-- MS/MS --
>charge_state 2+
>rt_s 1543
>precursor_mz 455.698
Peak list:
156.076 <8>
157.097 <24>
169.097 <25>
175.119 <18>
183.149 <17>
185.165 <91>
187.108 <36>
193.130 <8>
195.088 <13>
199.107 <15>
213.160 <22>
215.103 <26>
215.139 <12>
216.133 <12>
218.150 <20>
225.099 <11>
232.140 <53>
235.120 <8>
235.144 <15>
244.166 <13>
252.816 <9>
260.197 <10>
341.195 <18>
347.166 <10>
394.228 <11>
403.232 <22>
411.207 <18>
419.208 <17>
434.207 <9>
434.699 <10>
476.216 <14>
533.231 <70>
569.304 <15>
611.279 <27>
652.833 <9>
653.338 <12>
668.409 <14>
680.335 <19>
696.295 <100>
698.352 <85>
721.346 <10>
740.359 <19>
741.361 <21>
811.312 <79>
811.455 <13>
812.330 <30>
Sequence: VDYGEDGR - 99%
PTMs: none
Molecular formula: C37H55N11O16
Intensity explained: 28%
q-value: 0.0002
Taxon: Aquifex aeolicus
Marked peaks:
m/z 175.119: y1
m/z 187.108: a2
m/z 215.103: b2
m/z 232.140: y2
m/z 347.166: y3
m/z 533.231: y5
m/z 696.295: y6

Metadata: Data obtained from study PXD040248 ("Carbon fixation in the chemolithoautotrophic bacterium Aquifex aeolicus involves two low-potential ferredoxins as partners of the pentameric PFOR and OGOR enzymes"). The sample material stems from Aquifex aeolicus. The sample: strain: VF5; material: cells; medium: SME mineral medium with thiosulfate under H2/CO2; time: late exponential phase; extract: total protein extract (5% SDS), S-Trap digestion. Proteolysis: trypsin. Fragment spectra were generated by HCD and measured on Q Exactive.